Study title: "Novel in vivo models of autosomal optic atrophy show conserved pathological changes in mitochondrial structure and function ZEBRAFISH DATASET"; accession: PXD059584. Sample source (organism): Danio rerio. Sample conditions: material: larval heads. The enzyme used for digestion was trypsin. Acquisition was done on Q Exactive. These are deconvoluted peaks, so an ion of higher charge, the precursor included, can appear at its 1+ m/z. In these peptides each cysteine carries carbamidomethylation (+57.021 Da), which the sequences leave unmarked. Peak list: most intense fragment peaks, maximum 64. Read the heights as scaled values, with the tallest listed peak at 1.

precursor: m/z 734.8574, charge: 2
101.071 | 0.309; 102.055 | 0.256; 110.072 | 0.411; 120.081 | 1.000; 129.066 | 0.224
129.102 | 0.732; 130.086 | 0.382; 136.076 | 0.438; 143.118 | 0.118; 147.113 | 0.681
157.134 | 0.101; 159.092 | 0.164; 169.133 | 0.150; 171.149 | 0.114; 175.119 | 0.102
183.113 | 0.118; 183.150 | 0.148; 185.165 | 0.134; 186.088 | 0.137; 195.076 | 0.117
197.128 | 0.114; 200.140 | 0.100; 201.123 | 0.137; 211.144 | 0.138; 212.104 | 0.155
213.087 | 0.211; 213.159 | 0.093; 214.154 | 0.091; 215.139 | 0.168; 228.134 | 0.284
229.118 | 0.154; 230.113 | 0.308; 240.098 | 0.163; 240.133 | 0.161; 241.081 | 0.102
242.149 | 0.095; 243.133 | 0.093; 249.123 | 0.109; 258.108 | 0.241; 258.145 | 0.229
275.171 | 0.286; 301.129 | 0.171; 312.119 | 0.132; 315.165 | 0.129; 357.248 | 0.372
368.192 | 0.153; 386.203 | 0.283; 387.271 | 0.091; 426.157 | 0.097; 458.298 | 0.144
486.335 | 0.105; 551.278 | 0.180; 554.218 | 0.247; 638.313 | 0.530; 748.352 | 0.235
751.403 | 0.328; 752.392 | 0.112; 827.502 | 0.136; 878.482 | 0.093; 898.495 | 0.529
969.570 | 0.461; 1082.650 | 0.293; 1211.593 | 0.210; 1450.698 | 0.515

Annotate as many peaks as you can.
147.11 is y1; 275.17 is y2; 551.28 is y4; 638.31 is y5; 751.40 is y6; 1211.59 is y10; 258.11 is b2; 129.10 is y1-H2O; 130.09 is y1-NH3; 258.15 is y2-NH3; 386.20 is y3-H2O; 240.10 is b2-H2O; 241.08 is b2-NH3; 312.12 is b3-NH3; 426.16 is b4-NH3; 554.22 is b5-NH3; 101.07 is a1; 230.11 is a2; 102.06 is imm. E; 120.08 is imm. F

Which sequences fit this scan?
QEANQFLSFEQK (confidence 99%)

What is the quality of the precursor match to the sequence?
The m/z calculates to 734.8570, so the error is +0.6 ppm.

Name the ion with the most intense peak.
m/z 120.081 is labelled imm. F, which refers to the immonium ion of phenylalanine.

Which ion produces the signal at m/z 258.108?
Identity of m/z 258.108: b2 - the first 2 residues (QE), charge 1+.

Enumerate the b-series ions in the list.
b2.